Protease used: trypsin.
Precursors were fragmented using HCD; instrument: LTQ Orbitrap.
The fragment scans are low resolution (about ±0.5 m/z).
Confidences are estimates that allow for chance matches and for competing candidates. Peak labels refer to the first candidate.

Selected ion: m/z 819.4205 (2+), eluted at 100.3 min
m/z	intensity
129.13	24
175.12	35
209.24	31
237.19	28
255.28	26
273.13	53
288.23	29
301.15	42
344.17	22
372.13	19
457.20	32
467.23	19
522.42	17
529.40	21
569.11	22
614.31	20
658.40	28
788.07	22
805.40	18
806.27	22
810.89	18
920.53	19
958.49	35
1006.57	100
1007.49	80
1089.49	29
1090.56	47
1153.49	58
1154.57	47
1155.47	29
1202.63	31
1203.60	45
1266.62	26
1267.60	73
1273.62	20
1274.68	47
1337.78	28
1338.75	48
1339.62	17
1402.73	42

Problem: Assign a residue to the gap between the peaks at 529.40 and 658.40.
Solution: The difference is 129.00, which corresponds to glutamate (E), residue mass 129.04.

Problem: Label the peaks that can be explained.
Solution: 175.12: y1+ | 273.13: a4+ | 288.23: y2+ | 301.15: b4+ | 344.17: a5+ | 372.13: b5+ | 467.23: b6-H2O+ | 529.40: y4+ | 614.31: b7-H2O+ | 658.40: y5+ | 805.40: y6+ | 1006.57: y8+ | 1007.49: y8+ isotope | 1153.49: y9+ | 1154.57: y9+ isotope | 1266.62: y10+ | 1337.78: y11+

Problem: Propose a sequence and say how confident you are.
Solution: GSGVALM(+15.99)SNFEQLLR
Conf.: very strong